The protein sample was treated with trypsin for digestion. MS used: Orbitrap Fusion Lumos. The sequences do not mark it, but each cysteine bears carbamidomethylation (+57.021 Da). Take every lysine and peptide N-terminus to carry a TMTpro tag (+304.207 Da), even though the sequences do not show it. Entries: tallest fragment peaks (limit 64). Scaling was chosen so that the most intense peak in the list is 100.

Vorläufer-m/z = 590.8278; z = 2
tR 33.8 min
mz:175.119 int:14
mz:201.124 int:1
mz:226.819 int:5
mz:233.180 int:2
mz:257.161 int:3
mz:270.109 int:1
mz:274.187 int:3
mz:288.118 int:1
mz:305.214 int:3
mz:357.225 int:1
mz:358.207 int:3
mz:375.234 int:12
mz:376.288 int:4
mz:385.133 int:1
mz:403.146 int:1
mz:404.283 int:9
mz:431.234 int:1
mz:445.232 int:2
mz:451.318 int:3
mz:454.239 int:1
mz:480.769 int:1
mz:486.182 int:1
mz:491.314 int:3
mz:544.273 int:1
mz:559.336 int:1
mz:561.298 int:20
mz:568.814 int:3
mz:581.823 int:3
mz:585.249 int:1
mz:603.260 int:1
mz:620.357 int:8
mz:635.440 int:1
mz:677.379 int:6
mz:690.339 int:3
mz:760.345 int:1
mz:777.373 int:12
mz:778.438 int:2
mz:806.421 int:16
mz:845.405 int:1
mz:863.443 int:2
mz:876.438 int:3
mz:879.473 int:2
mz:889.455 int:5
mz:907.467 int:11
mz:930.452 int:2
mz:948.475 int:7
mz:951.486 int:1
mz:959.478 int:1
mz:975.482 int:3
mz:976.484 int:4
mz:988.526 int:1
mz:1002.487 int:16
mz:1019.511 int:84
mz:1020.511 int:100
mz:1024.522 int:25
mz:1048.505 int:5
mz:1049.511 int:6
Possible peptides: {"VSEGQ(deam)TVR": "99%"}
Mods: deamidation on Q5
Elemental formula: C43[13C]7H86N12[15N]2O18
Precursor error: -0.8 ppm
Neutral mass: 1179.641 Da
Ion assignments: y5 (561.298); b5 (806.421); y1 (175.119); y7 (777.373); y3 (375.234); b6 (907.467); b1 (404.283); b3 (620.357); b4 (677.379); b6-H2O (889.455); a1 (376.288); p-H2O++ (581.823); y2 (274.187); cleaved tag (305.214); y2-NH3 (257.161); b2 (491.314); y3-NH3 (358.207); y6 (690.339); a6 (879.473); y7-NH3 (760.345); internal-GQ(deam)T (288.118); b7-H2O (988.526); internal-SEGQ(deam) (403.146); internal-GQ(deam)T-H2O (270.109); y5-NH3 (544.273); y3-H2O (357.225)